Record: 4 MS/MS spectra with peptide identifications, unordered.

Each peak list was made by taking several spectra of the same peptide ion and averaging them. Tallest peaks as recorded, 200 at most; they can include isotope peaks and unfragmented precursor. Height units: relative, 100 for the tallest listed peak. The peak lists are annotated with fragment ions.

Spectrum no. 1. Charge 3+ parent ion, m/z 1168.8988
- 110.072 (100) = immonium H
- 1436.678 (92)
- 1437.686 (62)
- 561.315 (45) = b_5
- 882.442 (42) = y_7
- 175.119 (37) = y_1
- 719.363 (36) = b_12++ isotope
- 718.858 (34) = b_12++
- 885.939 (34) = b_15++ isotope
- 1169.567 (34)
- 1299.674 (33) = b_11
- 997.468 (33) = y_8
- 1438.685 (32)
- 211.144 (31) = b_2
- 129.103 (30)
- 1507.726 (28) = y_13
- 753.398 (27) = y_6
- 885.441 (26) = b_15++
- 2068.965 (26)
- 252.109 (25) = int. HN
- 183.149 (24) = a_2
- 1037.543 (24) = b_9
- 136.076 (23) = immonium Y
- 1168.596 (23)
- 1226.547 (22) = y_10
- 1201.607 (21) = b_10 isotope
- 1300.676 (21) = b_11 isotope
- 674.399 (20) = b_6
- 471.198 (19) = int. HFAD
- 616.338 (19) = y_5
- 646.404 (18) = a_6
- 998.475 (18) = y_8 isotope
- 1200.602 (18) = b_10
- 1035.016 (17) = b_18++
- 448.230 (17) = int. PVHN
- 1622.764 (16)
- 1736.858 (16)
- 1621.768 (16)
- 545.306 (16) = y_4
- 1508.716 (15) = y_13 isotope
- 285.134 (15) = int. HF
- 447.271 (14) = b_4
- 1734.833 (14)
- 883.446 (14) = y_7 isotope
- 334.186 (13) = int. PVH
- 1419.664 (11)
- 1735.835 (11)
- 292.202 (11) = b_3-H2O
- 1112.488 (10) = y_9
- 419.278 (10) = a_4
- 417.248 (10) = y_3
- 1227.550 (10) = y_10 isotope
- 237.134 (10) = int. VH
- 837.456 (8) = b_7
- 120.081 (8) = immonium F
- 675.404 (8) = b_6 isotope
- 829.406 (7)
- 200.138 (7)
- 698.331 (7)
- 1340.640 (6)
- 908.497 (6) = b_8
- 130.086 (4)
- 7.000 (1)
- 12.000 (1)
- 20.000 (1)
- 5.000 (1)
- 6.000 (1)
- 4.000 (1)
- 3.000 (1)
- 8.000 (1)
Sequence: LPVHNIYAEYVHFADLN[Deamidated]APLNDDEHAQLER
Match confidence: 99%
Next best: none
Mods: deamidation on N17
Backbone bonds with an ion: 22 of 29

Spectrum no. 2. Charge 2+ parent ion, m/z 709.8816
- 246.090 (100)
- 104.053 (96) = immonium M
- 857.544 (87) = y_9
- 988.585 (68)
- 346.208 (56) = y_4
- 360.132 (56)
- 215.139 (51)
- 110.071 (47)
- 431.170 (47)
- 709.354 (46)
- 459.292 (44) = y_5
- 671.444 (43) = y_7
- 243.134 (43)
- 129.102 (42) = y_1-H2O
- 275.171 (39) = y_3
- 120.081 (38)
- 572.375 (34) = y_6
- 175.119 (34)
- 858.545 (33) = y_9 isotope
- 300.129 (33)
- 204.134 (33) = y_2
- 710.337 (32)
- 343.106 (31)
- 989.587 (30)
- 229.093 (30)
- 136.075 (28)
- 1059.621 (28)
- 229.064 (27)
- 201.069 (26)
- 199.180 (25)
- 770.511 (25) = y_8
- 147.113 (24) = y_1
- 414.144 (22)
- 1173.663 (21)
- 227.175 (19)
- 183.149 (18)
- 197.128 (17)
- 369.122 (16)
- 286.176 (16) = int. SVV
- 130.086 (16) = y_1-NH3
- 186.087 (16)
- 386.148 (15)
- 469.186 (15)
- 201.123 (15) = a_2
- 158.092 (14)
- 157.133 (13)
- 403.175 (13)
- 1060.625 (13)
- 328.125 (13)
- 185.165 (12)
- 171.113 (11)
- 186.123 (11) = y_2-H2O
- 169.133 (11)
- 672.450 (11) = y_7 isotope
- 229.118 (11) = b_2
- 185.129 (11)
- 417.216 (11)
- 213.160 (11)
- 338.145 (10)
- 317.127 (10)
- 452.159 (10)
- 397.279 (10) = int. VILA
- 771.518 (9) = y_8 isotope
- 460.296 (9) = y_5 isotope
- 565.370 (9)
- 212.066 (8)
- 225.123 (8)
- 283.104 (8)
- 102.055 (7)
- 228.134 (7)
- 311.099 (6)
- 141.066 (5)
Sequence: LN[Deamidated]N[Deamidated]AM[Oxidation]SVVILAAGK
Match confidence: 99%
Next best: none
Mods: deamidation on N2, deamidation on N3 and oxidation on M5
Backbone bonds with an ion: 10 of 13

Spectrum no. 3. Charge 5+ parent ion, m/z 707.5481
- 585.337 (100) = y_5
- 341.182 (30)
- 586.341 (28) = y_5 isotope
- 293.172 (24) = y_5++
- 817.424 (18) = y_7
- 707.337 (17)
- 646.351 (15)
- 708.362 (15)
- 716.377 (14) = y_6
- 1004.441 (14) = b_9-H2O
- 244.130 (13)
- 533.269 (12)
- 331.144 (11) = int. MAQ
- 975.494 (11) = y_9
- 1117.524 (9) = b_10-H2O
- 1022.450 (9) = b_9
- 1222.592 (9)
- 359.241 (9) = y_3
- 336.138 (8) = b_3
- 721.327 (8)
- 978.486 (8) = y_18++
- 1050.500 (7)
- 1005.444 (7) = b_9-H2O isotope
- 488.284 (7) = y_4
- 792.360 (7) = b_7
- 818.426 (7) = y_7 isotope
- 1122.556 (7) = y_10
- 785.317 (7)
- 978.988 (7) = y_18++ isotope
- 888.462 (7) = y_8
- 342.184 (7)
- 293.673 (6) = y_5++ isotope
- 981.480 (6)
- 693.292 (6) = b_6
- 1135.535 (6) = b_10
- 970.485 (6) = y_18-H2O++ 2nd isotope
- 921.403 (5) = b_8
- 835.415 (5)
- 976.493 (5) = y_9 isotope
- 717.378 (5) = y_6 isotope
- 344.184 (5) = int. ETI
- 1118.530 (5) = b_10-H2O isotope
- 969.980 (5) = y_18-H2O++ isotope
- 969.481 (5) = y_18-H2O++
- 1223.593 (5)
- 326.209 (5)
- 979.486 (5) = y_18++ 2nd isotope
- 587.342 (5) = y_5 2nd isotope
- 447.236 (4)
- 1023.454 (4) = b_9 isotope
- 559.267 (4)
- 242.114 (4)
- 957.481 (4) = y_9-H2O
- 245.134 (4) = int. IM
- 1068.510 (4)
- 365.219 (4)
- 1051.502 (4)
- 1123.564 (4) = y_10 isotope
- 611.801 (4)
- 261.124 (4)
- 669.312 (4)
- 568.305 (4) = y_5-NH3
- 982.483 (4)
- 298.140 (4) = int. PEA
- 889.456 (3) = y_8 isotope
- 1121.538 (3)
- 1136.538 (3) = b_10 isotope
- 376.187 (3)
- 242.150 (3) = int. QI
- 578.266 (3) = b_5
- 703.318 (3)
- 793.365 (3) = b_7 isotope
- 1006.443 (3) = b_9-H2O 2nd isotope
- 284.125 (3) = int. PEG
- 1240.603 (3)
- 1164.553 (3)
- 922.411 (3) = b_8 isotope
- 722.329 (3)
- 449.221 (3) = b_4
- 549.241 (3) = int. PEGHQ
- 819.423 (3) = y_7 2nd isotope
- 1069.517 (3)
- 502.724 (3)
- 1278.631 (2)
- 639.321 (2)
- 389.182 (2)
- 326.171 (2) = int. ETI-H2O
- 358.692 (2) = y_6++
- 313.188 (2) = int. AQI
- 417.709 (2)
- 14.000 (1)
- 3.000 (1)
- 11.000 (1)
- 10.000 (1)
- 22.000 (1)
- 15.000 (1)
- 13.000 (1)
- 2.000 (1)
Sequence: MGFIEDVETIMAQIPEGHQTALFSATMPEAIR
Match confidence: 99%
Next best: none
Mods: none
Backbone bonds with an ion: 17 of 31

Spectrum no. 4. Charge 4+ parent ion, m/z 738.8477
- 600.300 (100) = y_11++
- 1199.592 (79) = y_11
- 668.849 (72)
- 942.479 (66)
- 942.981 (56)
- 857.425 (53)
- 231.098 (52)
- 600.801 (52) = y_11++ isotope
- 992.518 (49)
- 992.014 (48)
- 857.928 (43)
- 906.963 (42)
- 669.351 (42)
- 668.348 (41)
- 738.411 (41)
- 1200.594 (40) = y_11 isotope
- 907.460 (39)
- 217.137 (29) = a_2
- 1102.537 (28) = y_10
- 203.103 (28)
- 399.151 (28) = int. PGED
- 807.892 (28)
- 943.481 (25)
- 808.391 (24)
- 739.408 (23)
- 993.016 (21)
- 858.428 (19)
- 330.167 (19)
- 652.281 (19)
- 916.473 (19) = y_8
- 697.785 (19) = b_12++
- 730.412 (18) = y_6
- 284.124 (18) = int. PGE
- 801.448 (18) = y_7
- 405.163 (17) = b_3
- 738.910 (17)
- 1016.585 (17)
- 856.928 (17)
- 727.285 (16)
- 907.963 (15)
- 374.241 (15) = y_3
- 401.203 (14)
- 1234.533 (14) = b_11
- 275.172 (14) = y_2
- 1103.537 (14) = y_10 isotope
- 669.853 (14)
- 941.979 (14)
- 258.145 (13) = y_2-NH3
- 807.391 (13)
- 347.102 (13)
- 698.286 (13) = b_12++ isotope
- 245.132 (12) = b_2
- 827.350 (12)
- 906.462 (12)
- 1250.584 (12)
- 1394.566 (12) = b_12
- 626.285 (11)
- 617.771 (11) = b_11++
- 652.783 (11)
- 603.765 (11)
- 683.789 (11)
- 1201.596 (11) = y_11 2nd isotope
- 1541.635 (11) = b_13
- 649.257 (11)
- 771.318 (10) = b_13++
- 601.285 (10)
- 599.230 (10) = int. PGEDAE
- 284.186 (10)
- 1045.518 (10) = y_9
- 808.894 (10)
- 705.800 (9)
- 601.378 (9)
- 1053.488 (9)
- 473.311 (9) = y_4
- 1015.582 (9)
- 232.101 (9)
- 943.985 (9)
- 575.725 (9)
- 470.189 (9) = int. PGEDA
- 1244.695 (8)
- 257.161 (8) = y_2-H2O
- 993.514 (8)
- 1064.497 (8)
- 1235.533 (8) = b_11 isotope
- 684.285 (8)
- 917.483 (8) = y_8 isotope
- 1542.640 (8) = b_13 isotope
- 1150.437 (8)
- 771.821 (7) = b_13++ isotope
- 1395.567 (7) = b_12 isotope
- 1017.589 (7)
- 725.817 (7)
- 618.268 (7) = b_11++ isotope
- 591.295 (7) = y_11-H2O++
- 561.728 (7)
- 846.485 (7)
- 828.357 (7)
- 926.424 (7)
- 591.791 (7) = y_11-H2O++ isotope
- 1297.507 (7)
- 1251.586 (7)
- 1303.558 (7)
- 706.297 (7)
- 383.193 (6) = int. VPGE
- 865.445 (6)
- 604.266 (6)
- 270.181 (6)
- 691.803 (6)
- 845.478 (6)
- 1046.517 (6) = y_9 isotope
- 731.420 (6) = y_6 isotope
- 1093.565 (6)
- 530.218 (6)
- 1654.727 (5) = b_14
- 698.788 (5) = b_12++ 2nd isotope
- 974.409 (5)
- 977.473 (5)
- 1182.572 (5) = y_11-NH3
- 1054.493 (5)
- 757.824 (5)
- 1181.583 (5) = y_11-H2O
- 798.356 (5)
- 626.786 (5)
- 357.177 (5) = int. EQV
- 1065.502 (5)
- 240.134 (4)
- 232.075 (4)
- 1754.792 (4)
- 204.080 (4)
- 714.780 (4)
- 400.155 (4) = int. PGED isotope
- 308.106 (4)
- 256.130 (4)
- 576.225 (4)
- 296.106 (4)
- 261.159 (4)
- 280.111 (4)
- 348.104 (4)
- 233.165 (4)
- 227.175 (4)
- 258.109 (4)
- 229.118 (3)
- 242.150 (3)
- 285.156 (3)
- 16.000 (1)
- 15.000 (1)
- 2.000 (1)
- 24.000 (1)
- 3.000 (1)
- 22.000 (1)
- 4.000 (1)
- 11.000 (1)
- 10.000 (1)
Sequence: MIC[Carbamidomethyl]YGASSHNLC[Carbamidomethyl]FLVPGEDAEQVVQK
Match confidence: 99%
Next best: none
Mods: carbamidomethylation on C3 and carbamidomethylation on C12
Backbone bonds with an ion: 15 of 25

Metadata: The sample was prepared from Escherichia coli. Which fragmentation method? HCD.